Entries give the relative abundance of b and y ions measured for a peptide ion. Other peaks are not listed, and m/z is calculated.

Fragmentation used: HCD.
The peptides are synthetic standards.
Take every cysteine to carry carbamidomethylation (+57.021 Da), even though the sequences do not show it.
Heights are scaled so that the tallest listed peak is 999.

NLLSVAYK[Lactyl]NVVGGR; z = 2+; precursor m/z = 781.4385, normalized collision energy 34
175.119 151 y1
228.134 540 b2
232.140 62 y2
289.162 209 y3
341.218 285 b3
388.230 131 y4
428.250 59 b4
487.299 68 y5
601.342 224 y6
801.458 243 y7
964.521 464 y8
1035.558 860 y9
1134.627 364 y10
1221.659 999 y11
1334.743 314 y12

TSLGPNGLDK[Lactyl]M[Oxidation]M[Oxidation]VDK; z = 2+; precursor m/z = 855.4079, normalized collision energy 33
147.113 774 y1
189.087 801 b2
262.140 999 y2
359.193 318 b4
361.208 251 y3
508.244 415 y4
655.279 330 y5
855.395 516 y6
970.422 604 y7
1083.506 239 y8
1140.527 502 y9

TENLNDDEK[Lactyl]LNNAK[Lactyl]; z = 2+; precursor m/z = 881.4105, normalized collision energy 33
231.098 999 b2
345.140 834 b3
458.225 117 b4
960.500 154 y7
1075.527 499 y8
1190.554 408 y9
1304.596 720 y10
1417.681 122 y11

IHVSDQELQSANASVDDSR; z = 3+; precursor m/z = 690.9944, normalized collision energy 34
175.119 322 y1
251.150 333 b2
262.151 609 y2
340.672 32 b6(2+)
350.219 253 b3
377.178 190 y3
405.193 110 b7(2+)
437.251 42 b4
461.735 42 b8(2+)
492.205 178 y4
552.278 124 b5
591.273 209 y5
604.799 23 b11(2+)
661.820 24 b12(2+)
678.305 655 y6
680.336 252 b6
749.342 410 y7
809.379 999 b7
863.385 711 y8
922.463 327 b8
934.422 291 y9
1021.454 547 y10
1050.521 116 b9
1137.553 52 b10
1149.513 175 y11

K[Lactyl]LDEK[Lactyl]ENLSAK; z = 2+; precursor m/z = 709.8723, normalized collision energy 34
147.113 282 y1
218.150 175 y2
305.182 238 y3
314.207 201 b2
418.266 89 y4
429.234 230 b3
431.237 41 y7(2+)
532.309 153 y5
558.277 72 b4
661.352 153 y6
758.393 34 b5
861.468 183 y7
990.510 180 y8
1105.537 999 y9
1218.621 299 y10

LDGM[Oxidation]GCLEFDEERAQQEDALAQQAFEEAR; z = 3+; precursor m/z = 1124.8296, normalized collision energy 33
175.119 999 y1
286.140 246 b3
433.175 136 b4
722.347 261 y6
850.405 184 y7
978.464 340 y8
1045.499 300 y18(2+)
1049.501 500 y9
1110.020 535 y19(2+)
1162.585 307 y10
1167.533 459 y20(2+)
1233.622 230 y11
1241.068 466 y21(2+)
1305.589 596 y22(2+)
1326.071 277 b23(2+)
1348.649 220 y12
1362.131 362 y23(2+)
1499.645 536 b26(2+)

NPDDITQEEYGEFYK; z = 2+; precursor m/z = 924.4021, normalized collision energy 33
147.113 404 y1
212.103 525 b2
310.176 575 y2
327.130 146 b3
442.157 999 b4
457.245 490 y3
555.241 143 b5
586.287 94 y4
643.309 349 y5
656.289 56 b6
784.347 21 b7
806.372 271 y6
935.415 152 y7
1064.457 126 y8
1192.516 35 y9
1205.496 21 b10
1262.517 20 b11
1293.563 120 y10

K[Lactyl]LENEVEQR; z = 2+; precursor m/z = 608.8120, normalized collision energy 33
175.119 88 y1
303.178 171 y2
314.207 148 b2
432.220 123 y3
443.250 120 b3
452.212 3 y7(2+)
531.289 155 y4
557.293 13 b4
660.331 108 y5
686.336 30 b5
774.374 354 y6
785.404 8 b6
903.417 999 y7
1016.501 361 y8